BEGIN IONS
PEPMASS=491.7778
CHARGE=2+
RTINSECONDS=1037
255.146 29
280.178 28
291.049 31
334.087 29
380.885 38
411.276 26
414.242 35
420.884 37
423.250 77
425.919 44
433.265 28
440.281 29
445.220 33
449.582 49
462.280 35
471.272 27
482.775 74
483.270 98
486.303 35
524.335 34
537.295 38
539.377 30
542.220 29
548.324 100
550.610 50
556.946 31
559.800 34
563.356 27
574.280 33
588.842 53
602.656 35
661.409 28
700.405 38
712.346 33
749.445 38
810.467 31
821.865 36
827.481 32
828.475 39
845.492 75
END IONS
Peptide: HPSLPPVVH [0.99]
PTMs: none
Molecular formula: C46H71N13O11
Theoretical neutral mass: 981.5396 Da
Mass error: +1.5 ppm
Cleavages seen: 5 of 8
From protein: Liver carboxylesterase 1 (Ces1, Q8VCC2)
Protein positions: 19-27
Taxon: Mus musculus
Measured neutral mass: 981.541 Da
Order not shown by the fragments: P2-S3, P5-V7
Ions assigned:
255.146: y2
414.242: b8²⁺
423.250: y8²⁺
482.775: precursor-H2O²⁺
483.270: precursor-NH3²⁺
548.324: y5
661.409: y6
827.481: b8
845.492: y8

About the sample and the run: In terms of species, the sample is from Mus musculus. Sample details: material: liver; extract: endogenous peptide extract. The peptides went into the measurement without being digested by a protease. The instrument was timsTOF HT.